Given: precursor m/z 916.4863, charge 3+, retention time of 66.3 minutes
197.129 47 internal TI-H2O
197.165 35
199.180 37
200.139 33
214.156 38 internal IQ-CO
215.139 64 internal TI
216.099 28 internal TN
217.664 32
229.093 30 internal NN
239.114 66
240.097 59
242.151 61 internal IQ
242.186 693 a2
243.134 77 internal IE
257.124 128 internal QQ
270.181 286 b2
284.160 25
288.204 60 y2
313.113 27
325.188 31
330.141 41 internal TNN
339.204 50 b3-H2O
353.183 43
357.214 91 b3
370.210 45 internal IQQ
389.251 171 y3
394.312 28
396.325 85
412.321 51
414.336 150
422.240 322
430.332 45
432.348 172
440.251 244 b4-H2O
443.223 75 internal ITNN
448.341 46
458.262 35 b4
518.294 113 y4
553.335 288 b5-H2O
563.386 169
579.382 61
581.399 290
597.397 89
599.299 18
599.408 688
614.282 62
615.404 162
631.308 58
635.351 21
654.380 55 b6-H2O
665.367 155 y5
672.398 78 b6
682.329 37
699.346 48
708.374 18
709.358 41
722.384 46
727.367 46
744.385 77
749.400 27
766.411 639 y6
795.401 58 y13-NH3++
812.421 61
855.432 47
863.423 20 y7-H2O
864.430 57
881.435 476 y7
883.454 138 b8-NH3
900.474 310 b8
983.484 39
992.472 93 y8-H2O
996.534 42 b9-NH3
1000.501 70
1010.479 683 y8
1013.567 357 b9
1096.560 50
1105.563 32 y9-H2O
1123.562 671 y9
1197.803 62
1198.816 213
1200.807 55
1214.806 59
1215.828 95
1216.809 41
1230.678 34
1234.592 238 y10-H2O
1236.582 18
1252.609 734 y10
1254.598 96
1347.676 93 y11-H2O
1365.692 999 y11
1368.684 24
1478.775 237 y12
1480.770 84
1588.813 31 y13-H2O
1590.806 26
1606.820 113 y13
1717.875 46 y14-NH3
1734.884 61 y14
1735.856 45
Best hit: [Carbamidomethyl]-VISTITNNIQQIIEIEDTFETLR
Certainty: 65%
Alternative assignments: n/a
Observed mass: 2746.437 Da

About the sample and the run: Taxon: Mus musculus. The study asks whether intra-articular senolytic treatment (UBX0101, a p53/MDM2 interaction inhibitor) changes oxidative post-translational modifications (advanced glycation and lipoxidation end products) and protein abundance in knee joint cartilage of young and aged mice with surgically induced osteoarthritis. Young (10 week) and aged (19 month) male mice received anterior cruciate ligament transection and then vehicle or UBX0101 injections, and cartilage proteins were analysed by label-free proteomics. Recorded for this sample: strain: C57BL/6; material: knee joint cartilage; health: osteoarthritis (anterior cruciate ligament transection). Proteins were cut into peptides with trypsin. The peptides were measured on Q Exactive HF.